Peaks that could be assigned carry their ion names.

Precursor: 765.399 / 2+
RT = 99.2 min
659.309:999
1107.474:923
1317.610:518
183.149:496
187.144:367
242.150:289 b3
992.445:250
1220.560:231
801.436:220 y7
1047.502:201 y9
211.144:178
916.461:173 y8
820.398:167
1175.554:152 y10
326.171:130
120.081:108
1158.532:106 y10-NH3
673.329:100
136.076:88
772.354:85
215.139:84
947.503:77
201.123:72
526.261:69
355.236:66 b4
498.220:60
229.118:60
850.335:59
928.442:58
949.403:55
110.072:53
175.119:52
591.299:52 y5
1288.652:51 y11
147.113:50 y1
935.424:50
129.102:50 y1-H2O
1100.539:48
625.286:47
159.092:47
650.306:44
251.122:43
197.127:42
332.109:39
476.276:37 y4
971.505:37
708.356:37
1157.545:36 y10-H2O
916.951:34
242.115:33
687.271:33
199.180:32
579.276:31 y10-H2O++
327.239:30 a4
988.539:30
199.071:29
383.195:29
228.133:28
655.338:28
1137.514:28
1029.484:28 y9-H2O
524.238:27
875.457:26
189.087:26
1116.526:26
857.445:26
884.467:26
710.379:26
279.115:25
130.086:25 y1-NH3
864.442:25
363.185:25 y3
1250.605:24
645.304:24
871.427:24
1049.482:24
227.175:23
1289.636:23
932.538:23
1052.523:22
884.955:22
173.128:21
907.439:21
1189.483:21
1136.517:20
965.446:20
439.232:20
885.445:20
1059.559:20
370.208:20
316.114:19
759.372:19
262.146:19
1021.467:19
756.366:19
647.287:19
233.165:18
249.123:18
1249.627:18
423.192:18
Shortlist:
1. GALLQMDPIDLTDK	secure
PTMs: none
Elemental formula: C66H112N16O23S
Calculated monoisotopic mass: 1528.7807 Da
Explained intensity: 19%
Backbone bonds with an ion: 9 of 13
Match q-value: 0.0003
Source protein: Apoptosis-associated speck-like protein containing a CARD (Pycard, Q8CHK8)
Position in protein: 42-55
Organism: Rattus norvegicus
Precursor neutral mass: 1528.783 Da

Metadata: This sample is of Rattus norvegicus origin. Protein cleavage by trypsin. MS2 spectra: HCD, acquired on Orbitrap Exploris 480.